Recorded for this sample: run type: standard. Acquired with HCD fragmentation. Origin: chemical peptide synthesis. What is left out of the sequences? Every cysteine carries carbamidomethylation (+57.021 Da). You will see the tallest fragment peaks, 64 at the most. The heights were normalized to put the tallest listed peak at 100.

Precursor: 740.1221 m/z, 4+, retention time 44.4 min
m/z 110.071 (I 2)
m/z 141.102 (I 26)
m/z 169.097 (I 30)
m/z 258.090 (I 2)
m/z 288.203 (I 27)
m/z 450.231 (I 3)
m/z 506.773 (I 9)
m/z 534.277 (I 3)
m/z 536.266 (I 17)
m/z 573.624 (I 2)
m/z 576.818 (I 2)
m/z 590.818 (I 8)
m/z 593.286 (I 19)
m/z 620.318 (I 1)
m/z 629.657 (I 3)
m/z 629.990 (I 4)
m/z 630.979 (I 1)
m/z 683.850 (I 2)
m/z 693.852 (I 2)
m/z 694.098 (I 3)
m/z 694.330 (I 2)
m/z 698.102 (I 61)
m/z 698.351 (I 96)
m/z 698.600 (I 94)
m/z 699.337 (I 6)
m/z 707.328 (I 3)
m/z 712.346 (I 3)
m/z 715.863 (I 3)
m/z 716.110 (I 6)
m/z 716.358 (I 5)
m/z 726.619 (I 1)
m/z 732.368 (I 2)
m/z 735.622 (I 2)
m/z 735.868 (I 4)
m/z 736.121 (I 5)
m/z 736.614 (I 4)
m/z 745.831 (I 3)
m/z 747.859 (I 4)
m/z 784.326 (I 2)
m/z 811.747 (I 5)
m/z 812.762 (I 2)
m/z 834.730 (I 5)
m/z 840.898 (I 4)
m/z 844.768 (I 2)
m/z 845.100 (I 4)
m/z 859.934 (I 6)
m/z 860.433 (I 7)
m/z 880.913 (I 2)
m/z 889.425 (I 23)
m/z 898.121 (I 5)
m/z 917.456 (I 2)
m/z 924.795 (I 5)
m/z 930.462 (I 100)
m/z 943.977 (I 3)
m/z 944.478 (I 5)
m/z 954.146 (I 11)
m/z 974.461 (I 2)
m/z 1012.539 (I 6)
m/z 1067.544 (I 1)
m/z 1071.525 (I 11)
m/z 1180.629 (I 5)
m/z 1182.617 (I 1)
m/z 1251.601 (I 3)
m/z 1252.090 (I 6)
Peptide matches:
1. PAPCVPRFAALPWATNHPGPGCLSDLR, probability 99%
PTMs: only the fixed ones
Monoisotopic mass: 2956.4589 Da
Share of listed intensity explained: 87%
Order not fixed by the main ion series: P3-C4, P6-A10, T15-H17, P18-G19, P20-G21, C22-D25, L26-R27
Identified fragments:
| m/z | ion |
|---|---|
| 110.07 | imm H |
| 141.10 | a(2) |
| 169.10 | b(2) |
| 258.09 | int PC |
| 288.20 | y(2) |
| 534.28 | b(10)(2+) |
| 536.27 | y(10)(2+) |
| 590.82 | b(11)(2+) |
| 593.29 | y(16)(3+) |
| 629.66 | b(17)(3+) |
| 629.99 | b(17)(3+)+i |
| 630.98 | y(17)(3+) |
| 698.10 | y(25)(4+) |
| 698.35 | y(25)(4+)+i |
| 698.60 | y(25)(4+)+2i |
| 707.33 | int PWATNH |
| 712.35 | y(13)(2+) |
| 715.86 | y(26)(4+) |
| 716.11 | y(26)(4+)+i |
| 716.36 | y(26)(4+)+2i |
| 732.37 | b(21)(3+) |
| 735.62 | p-H2O(4+) |
| 735.87 | p-NH3(4+) |
| 736.12 | p-NH3(4+)+i |
| 747.86 | y(14)(2+) |
| 811.75 | y(22)(3+) |
| 840.90 | y(15)(2+) |
| 844.77 | y(23)(3+) |
| 845.10 | y(23)(3+)+i |
| 880.91 | y(16)-NH3(2+) |
| 889.43 | y(16)(2+) |
| 917.46 | y(8) |
| 930.46 | y(25)(3+) |
| 943.98 | b(17)(2+) |
| 944.48 | b(17)(2+)+i |
| 954.15 | y(26)(3+) |
| 1067.54 | b(10) |
| 1071.53 | y(10) |
| 1180.63 | b(11) |